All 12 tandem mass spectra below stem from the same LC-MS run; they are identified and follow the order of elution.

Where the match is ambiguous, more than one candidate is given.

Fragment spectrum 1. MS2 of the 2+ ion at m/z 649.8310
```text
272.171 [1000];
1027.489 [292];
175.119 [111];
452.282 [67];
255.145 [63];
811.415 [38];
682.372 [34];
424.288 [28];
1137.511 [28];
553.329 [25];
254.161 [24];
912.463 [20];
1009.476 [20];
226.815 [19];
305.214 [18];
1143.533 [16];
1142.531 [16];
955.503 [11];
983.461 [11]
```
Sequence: (+304.21)-FTEETDPR
Match confidence: 99%
Could also be: nothing close
Modifications: a TMTpro tag on the N-terminus
Cleavages seen: 7 of 7
Residues whose order the peaks leave open: none
Interpreted peaks: y1 175.119, y2-H2O 254.161, y2-NH3 255.145, y2 272.171, intact tag 305.214, a1 424.288, b1 452.282, b2 553.329, b3 682.372, b4 811.415, b5 912.463, b6-H2O 1009.476, b6 1027.489

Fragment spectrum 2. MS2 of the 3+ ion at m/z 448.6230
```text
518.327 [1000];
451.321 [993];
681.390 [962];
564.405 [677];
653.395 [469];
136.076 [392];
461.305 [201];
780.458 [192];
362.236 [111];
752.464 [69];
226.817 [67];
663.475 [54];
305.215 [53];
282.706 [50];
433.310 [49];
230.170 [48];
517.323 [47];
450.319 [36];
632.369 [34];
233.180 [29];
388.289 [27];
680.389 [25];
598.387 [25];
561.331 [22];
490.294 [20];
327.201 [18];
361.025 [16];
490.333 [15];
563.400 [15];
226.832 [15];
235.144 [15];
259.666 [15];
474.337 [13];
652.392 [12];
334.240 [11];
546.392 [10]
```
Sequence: (+304.21)-GVGYVLK(+304.21)
Match confidence: 99%
Could also be: nothing close
Modifications: a TMTpro tag on the N-terminus and a TMTpro tag on K7
Cleavages seen: 6 of 6
Residues whose order the peaks leave open: none
Interpreted peaks: Y immonium 136.076, y2++ 282.706, intact tag 305.215, a1 334.240, b1 362.236, a2 433.310, y1 451.321, b2 461.305, a3 490.333, b3 518.327, y2-H2O 546.392, y2 564.405, a4 653.395, y3 663.475, b4 681.390, a5 752.464, b5 780.458

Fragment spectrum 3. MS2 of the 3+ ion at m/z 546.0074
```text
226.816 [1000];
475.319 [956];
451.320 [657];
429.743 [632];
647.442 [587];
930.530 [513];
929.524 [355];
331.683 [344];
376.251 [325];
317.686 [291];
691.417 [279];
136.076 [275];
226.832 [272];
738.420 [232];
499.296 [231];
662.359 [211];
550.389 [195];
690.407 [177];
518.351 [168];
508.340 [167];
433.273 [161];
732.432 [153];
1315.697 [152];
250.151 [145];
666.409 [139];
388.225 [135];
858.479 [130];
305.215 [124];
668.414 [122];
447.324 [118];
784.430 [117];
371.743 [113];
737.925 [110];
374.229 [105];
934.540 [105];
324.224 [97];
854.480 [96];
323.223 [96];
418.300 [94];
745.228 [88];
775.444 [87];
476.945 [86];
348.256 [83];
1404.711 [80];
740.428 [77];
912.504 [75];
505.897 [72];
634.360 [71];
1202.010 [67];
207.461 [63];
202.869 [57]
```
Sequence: (+304.21)-HGYLTIPVK(+304.21)
Match confidence: 99%
Could also be: nothing close
Modifications: a TMTpro tag on the N-terminus and a TMTpro tag on K9
Cleavages seen: 6 of 8
Residues whose order the peaks leave open: H1-G2, T5-I6
Interpreted peaks: Y immonium 136.076, b2++ 250.151, intact tag 305.215, y3++ 324.224, b3++ 331.683, b4++ 388.225, b5-H2O++ 429.743, y1 451.320, b2 499.296, y2 550.389, a3 634.360, y3 647.442, b3 662.359, b4 775.444, b5-H2O 858.479

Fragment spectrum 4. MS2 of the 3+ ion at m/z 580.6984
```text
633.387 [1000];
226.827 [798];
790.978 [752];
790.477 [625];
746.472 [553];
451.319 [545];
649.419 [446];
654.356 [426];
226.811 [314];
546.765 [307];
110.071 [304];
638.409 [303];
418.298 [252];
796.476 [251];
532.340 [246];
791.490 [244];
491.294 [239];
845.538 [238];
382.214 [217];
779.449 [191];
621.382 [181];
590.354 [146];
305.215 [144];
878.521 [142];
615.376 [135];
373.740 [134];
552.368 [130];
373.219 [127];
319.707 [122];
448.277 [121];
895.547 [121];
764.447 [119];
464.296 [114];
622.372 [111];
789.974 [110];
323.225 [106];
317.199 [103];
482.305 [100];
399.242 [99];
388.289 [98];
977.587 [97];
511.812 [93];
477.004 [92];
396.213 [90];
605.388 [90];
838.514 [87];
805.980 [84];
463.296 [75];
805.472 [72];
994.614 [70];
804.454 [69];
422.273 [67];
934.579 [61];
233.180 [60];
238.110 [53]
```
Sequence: (+304.21)-INTIVVSAPPLRR
Match confidence: 99%
Could also be: nothing close
Modifications: a TMTpro tag on the N-terminus
Cleavages seen: 7 of 12
Residues whose order the peaks leave open: S7-A8, P9-R13
Interpreted peaks: intact tag 305.215, y5++ 319.707, b1 418.298, y8++ 448.277, internal-PPLR 464.296, b2 532.340, a3 605.388, b3-H2O 615.376, y5-NH3 621.382, b3 633.387, y5 638.409, b4 746.472, y7-NH3 779.449, y7 796.476, b5 845.538, y8-NH3 878.521, y8 895.547, y9-NH3 977.587, y9 994.614

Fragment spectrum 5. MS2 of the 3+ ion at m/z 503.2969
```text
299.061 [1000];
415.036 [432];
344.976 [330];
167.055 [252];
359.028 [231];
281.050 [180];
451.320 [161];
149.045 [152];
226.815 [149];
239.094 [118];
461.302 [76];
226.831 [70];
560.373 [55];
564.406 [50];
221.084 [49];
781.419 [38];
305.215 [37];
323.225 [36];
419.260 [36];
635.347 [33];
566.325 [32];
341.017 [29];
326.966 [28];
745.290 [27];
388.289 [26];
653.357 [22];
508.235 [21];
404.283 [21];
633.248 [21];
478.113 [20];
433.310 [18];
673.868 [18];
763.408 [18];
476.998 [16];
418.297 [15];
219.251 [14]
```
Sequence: (+304.21)-NFSQYLK(+304.21)
Match confidence: 90%
Could also be: nothing close
Modifications: a TMTpro tag on the N-terminus and a TMTpro tag on K7
Cleavages seen: 6 of 6
Residues whose order the peaks leave open: none
Interpreted peaks: intact tag 305.215, b1 419.260, y1-H2O 433.310, y1 451.320, y2 564.406, b2 566.325, b3-H2O 635.347, b3 653.357, b4-H2O 763.408, b4 781.419

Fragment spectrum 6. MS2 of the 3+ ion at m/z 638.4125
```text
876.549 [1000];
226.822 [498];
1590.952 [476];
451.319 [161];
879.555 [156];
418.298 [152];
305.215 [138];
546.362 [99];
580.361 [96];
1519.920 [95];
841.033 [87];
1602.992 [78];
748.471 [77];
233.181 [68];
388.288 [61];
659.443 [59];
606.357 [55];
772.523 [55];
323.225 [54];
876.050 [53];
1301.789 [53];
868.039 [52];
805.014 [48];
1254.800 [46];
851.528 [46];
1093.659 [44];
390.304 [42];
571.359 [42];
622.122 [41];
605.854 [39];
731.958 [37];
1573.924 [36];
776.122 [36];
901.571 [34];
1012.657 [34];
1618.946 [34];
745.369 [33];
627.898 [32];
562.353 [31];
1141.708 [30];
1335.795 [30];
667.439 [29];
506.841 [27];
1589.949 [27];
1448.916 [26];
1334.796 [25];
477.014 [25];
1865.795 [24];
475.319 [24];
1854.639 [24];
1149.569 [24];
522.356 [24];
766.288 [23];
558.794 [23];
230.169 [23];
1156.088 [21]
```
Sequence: (+304.21)-LQILEK(+304.21)EK(+304.21)
Match confidence: 99%
Could also be: nothing close
Modifications: a TMTpro tag on the N-terminus, a TMTpro tag on K6 and a TMTpro tag on K8
Cleavages seen: 7 of 7
Residues whose order the peaks leave open: none
Interpreted peaks: intact tag 305.215, a1 390.304, b1 418.298, y1 451.319, y3++ 506.841, b2 546.362, y2-H2O 562.353, y4++ 571.359, y2 580.361, y5++ 627.898, b3 659.443, b6++ 667.439, b7++ 731.958, y7++ 748.471, b4 772.523, b5 901.571, y3 1012.657, y4 1141.708, y5 1254.800

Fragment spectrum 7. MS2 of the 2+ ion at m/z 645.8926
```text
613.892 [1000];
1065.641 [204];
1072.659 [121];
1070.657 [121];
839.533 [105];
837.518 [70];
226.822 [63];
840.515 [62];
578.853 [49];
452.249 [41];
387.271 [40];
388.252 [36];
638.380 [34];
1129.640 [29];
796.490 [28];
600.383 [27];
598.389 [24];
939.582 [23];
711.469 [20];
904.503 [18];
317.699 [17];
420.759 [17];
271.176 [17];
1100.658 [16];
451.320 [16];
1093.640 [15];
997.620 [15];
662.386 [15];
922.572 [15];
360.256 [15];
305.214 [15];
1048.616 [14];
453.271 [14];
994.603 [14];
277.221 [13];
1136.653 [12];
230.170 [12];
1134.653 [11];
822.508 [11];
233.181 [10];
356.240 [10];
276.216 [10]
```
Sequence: (+304.21)-M(+15.99)PLIEVIR
Match confidence: 90%
Could also be: nothing close
Modifications: a TMTpro tag on the N-terminus and oxidation on M1
Cleavages seen: 3 of 7
Residues whose order the peaks leave open: P2-L3, I4-E5, V6-R8
Interpreted peaks: y2-NH3 271.176, intact tag 305.214, y3 387.271, b1 452.249, b3-CH4SO 598.389, prec-CH4SO++ 613.892, b3 662.386, b4-CH4SO 711.469, y7-NH3 822.508, y7 839.533, b5-CH4SO 840.515, b5 904.503, b6-CH4SO 939.582

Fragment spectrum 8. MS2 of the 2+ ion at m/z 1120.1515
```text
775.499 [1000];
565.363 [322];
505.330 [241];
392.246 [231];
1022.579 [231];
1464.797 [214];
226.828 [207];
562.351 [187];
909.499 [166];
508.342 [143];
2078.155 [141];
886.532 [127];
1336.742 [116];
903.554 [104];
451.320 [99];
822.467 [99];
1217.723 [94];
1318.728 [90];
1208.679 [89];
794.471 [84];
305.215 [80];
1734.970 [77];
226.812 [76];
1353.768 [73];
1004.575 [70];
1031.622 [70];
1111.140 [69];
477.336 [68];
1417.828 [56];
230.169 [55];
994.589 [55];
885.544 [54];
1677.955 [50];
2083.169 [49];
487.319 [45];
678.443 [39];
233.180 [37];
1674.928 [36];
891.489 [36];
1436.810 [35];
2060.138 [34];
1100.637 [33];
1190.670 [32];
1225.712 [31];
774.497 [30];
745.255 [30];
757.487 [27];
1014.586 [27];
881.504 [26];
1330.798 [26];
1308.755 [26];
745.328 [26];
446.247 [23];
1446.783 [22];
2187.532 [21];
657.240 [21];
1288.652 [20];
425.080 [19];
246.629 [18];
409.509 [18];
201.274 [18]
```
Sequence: (+304.21)-SIGPYSLVSQQPLGGK(+304.21)
Match confidence: 99%
Could also be: nothing close
Modifications: a TMTpro tag on the N-terminus and a TMTpro tag on K16
Cleavages seen: 13 of 15
Residues whose order the peaks leave open: P4-Y5, V8-S9
Interpreted peaks: intact tag 305.215, b1 392.246, y1 451.320, a2 477.336, b2-H2O 487.319, b2 505.330, y2 508.342, b3 562.351, y3 565.363, y4 678.443, y5 775.499, a5 794.471, b5 822.467, a6 881.504, y6-NH3 886.532, b6-H2O 891.489, y6 903.554, b6 909.499, a7 994.589, b7-H2O 1004.575, y7-NH3 1014.586, b7 1022.579, y7 1031.622, y8-H2O 1100.637, prec-H2O++ 1111.140, b9-H2O 1190.670, b9 1208.679, y9 1217.723, a10 1308.755, b10-H2O 1318.728, y10 1330.798, b10 1336.742, y11 1417.828, a11 1436.810, b11-H2O 1446.783, b11 1464.797, b13 1674.928, y13 1677.955, y14 1734.970

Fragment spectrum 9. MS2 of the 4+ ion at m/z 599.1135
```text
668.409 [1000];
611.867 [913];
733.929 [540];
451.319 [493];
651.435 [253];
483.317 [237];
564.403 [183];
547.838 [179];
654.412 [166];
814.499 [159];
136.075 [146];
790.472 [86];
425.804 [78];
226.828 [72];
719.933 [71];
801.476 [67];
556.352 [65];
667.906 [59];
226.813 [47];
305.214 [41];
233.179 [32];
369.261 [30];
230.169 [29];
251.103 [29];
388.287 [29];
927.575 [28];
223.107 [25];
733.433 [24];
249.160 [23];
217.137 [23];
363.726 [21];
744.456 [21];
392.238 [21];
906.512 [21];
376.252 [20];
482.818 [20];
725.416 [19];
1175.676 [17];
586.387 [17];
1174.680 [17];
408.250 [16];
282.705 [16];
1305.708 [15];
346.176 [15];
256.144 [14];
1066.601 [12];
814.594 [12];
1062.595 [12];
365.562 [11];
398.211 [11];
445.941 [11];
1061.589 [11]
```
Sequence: (+304.21)-K(+304.21)LDEQLMIYSLK(+304.21)
Match confidence: 99%
Could also be: nothing close
Modifications: a TMTpro tag on the N-terminus, a TMTpro tag on K1 and a TMTpro tag on K12
Cleavages seen: 11 of 11
Residues whose order the peaks leave open: none
Interpreted peaks: Y immonium 136.075, internal-YS-CO 223.107, internal-YS 251.103, y2++ 282.705, intact tag 305.214, b1++ 369.261, b2++ 425.804, y1 451.319, b3++ 483.317, b4++ 547.838, y2 564.403, b5++ 611.867, y3 651.435, b6++ 668.409, b7-NH3++ 725.416, b7++ 733.929, b8++ 790.472, y4 814.499, b10-H2O++ 906.512, y5 927.575

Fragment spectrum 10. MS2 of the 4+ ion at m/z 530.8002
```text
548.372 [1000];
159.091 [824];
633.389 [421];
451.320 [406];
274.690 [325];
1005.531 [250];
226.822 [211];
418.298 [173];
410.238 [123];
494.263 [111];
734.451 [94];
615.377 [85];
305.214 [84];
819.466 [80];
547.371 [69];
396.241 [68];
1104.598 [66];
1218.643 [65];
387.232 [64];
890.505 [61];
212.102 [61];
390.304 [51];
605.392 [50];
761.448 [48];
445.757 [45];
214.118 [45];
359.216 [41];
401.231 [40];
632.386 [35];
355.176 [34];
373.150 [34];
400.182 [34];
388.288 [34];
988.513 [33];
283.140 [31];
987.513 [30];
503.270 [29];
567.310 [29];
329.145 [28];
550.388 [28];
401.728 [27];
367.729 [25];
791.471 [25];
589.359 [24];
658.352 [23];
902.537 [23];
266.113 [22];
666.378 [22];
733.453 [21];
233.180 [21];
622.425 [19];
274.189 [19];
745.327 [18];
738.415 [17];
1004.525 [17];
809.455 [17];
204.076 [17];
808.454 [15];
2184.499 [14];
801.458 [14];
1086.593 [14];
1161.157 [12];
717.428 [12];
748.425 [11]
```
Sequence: (+304.21)-INTWADVNPAWPK(+304.21)
Match confidence: 99%
Could also be: nothing close
Modifications: a TMTpro tag on the N-terminus and a TMTpro tag on K13
Cleavages seen: 10 of 12
Residues whose order the peaks leave open: N2-T3, P9-A10
Interpreted peaks: W immonium 159.091, internal-NP 212.102, internal-VN 214.118, y2++ 274.690, internal-NPA 283.140, intact tag 305.214, internal-DVN 329.145, internal-PAW 355.176, y3-NH3++ 359.216, y3++ 367.729, internal-WAD 373.150, a1 390.304, internal-ADVN 400.182, b1 418.298, y1 451.320, y2 548.372, a3 605.392, b3-H2O 615.377, b3 633.389, y3-NH3 717.428, y3 734.451, a4 791.471, b4-H2O 801.458, b4 819.466, b5 890.505, y5 902.537, b6-H2O 987.513, b6-NH3 988.513, b6 1005.531, b7-H2O 1086.593, b7 1104.598, b8 1218.643

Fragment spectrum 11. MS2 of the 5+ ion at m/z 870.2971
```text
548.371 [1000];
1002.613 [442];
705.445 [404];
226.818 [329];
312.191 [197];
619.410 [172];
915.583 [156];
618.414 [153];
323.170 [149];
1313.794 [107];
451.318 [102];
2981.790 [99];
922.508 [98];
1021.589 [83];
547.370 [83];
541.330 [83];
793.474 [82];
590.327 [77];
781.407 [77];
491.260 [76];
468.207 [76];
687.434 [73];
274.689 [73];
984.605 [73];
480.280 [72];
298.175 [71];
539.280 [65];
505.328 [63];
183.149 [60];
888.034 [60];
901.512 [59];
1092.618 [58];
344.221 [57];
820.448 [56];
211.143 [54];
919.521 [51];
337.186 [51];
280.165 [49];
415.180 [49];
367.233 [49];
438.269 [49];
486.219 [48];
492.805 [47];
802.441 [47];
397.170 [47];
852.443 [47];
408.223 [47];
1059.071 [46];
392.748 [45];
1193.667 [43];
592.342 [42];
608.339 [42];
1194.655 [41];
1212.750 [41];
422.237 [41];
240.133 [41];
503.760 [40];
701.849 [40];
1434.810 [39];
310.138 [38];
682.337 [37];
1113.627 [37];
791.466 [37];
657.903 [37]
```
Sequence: (+304.21)-TVISPLSPLTPLTPAPAATVPTESAPVVAATAVESSAPK(+304.21)
Match confidence: 90%
Could also be: nothing close
Modifications: a TMTpro tag on the N-terminus and a TMTpro tag on K39
Cleavages seen: 16 of 38
Residues whose order the peaks leave open: T1-V2, P5-L6, P8-L9, P11-V27, V28-A30
Interpreted peaks: internal-PL-CO 183.149, internal-PL 211.143, internal-APA 240.133, y2++ 274.689, internal-ISP-H2O 280.165, internal-ISP 298.175, internal-PLT 312.191, internal-PAPA 337.186, internal-APVV 367.233, internal-PAPAA 408.223, internal-PTES 415.180, internal-PVVAA 438.269, y1 451.318, internal-PLTPA 480.280, internal-PTESA 486.219, b2 505.328, y2 548.371, b3 618.414, y3 619.410, b4-H2O 687.434, b4 705.445, y5 793.474, b6 915.583, y6 922.508, b7-H2O 984.605, b7 1002.613, y7 1021.589, y8 1092.618, y9 1193.667, b9 1212.750, b10 1313.794, y12 1434.810

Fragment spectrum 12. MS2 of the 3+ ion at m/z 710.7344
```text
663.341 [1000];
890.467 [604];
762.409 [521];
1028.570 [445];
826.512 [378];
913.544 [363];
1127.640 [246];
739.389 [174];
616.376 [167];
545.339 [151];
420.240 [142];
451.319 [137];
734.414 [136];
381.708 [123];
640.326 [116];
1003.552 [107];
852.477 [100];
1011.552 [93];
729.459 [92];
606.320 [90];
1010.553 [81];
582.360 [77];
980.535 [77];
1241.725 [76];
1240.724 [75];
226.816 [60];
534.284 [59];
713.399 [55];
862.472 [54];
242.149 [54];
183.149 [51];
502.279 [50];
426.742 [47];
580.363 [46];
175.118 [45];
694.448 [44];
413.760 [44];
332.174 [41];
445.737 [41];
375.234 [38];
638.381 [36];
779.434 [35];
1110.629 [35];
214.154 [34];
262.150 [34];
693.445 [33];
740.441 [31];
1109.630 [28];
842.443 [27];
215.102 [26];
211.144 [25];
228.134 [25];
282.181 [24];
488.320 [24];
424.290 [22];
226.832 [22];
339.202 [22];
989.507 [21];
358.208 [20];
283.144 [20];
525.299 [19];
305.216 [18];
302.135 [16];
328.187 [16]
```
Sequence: (+304.21)-DWGVQIVDSPLAGLLSR
Match confidence: 99%
Could also be: nothing close
Modifications: a TMTpro tag on the N-terminus
Cleavages seen: 16 of 16
Residues whose order the peaks leave open: none
Interpreted peaks: y1 175.118, internal-PL-CO 183.149, internal-PL 211.144, internal-QI-CO 214.154, internal-VD 215.102, internal-VQ 228.134, internal-QI 242.149, y2 262.150, internal-PLA 282.181, internal-VDS 302.135, intact tag 305.216, internal-IVD 328.187, internal-PLAG 339.202, y3-NH3 358.208, y3 375.234, y8++ 413.760, b1 420.240, y4 488.320, y5 545.339, b2 606.320, y6 616.376, b3 663.341, y7 729.459, a4 734.414, b4 762.409, y8 826.512, a5 862.472, b5 890.467, y9 913.544, b6 1003.552, y10-H2O 1010.553, y10-NH3 1011.552, y10 1028.570, y11-H2O 1109.630, y11-H2O isotope 1110.629, y11 1127.640, y12 1240.724, y12 isotope 1241.725
Probable co-eluting peptide: (+304.21)-GYDVLQYFEMMK(+304.21)/3 at m/z 711.37, with y1 451.319, b2 525.299, y2 582.360, b3 640.326, y3 713.399, b4 739.389, y4 842.443, b5 852.477, b6 980.535, y5 989.507

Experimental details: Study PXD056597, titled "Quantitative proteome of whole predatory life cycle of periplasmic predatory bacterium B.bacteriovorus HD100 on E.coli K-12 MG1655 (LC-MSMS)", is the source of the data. This one is from Bdellovibrio bacteriovorus HD100. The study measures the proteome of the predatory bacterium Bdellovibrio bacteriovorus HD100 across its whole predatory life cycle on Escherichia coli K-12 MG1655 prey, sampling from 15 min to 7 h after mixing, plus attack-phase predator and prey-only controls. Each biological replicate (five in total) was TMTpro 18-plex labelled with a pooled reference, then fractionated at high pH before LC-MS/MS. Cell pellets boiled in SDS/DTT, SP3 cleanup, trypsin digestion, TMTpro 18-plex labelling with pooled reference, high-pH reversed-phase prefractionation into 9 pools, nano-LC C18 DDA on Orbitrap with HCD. Conditions of this sample: strain: HD100 and K-12 MG1655; material: cell pellet; genotype: wild type; medium: Ca/HEPES buffer. Proteolysis: trypsin. Acquisition was done on Orbitrap Fusion Lumos.